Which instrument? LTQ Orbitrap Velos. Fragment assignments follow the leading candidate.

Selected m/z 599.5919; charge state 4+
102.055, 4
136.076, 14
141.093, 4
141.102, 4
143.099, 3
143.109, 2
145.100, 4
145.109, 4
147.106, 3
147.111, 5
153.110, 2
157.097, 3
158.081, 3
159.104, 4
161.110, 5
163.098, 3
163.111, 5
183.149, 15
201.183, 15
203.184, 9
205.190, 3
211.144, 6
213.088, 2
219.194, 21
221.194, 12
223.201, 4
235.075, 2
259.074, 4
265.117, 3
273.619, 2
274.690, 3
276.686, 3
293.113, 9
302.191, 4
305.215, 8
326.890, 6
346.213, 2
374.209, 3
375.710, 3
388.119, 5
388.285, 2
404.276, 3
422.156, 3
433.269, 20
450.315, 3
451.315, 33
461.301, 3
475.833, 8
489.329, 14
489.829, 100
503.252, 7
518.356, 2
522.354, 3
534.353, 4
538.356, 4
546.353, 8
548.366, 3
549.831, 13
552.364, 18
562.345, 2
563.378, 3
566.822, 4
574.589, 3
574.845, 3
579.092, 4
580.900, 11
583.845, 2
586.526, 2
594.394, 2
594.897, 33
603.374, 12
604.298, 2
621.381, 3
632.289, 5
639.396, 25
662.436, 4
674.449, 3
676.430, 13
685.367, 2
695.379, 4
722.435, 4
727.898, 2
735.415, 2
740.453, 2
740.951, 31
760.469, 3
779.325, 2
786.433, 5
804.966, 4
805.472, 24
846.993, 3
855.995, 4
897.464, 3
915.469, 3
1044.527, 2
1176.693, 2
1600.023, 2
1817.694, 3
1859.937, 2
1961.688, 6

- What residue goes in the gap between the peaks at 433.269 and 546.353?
  Here the gap is 113.084, a match for leucine or isoleucine (L/I) with its residue mass of 113.084.

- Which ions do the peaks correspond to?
  451.315 → y1
552.364 → y2
276.686 → y2++
639.396 → y3
786.433 → y4
915.469 → y5
1044.527 → y6
604.298 → y7++
433.269 → b1
546.353 → b2
489.829 → b3++
538.356 → b4++
594.897 → b5++
676.430 → b6++
740.951 → b7++
805.472 → b8++
534.353 → y2-H2O
621.381 → y3-H2O
722.435 → y4-CH4SO
897.464 → y5-H2O
518.356 → a2
183.149 → int(PI-CO)
211.144 → int(PI)
235.075 → int(M[Oxidation]S)
265.117 → int(YE-CO)
293.113 → int(YE)
374.209 → int(PIY)
422.156 → int(YEE)
503.252 → int(PIYE)
632.289 → int(PIYEE)
779.325 → int(PIYEEM[Oxidation])
102.055 → Imm-E
136.076 → Imm-Y
305.215 → tag ion

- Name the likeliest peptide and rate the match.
  [iTRAQ8plex]-QIK[iTRAQ8plex]PIYEEM[Oxidation]STK[iTRAQ8plex]
Estimated confidence: confident

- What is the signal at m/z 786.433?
  The ion at m/z 786.433 is y4, corresponding to the last 4 residues (MSTK), charge 1+.

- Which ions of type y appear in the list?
  y1, y2, y3, y4, y5, y6 and y7.

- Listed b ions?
  b1, b2, b3, b4, b5, b6, b7 and b8.